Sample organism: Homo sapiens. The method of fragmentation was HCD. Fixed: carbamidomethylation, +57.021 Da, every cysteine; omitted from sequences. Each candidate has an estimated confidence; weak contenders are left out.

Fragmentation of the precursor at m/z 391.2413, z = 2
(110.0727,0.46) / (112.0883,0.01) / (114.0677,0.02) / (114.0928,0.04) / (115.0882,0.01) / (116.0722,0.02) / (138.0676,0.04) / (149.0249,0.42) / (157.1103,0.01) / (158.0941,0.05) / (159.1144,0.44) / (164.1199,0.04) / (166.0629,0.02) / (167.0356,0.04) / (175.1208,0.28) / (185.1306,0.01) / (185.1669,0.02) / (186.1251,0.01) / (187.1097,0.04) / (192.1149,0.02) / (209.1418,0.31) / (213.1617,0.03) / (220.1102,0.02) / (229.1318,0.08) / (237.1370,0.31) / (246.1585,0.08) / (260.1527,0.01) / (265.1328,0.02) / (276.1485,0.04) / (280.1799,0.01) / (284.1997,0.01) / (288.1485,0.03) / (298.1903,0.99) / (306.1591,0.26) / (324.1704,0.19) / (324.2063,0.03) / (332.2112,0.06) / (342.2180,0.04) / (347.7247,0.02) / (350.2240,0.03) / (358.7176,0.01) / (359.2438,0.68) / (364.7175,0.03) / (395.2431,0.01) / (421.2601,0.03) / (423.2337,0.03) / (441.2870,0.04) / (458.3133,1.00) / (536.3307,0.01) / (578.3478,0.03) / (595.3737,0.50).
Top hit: SVHVLAR (very strong)
Modified residues: none
Calculated monoisotopic mass: 780.4606 Da
Error: +9.5 ppm
Explained intensity: 86%
Cleavages seen: 6 of 6
Species: Homo sapiens
Observed mass: 780.468 Da
Order not shown by the fragments: none
What each peak is:
110.0727: immonium H
112.0883: immonium R-NH3
157.1103: y1-H2O
158.0941: y1-NH3
159.1144: a2
175.1208: y1
185.1306: internal-LA
185.1669: internal-VL-CO
187.1097: b2
209.1418: internal-VH-CO
213.1617: internal-VL
229.1318: y2-NH3
237.1370: internal-VH
246.1585: y2
284.1997: internal-VLA
298.1903: y5++
306.1591: b3-H2O
324.1704: b3
342.2180: y3-NH3
347.7247: y6++
350.2240: internal-HVL
359.2438: y3
421.2601: internal-HVLA
441.2870: y4-NH3
458.3133: y4
578.3478: y5-NH3
595.3737: y5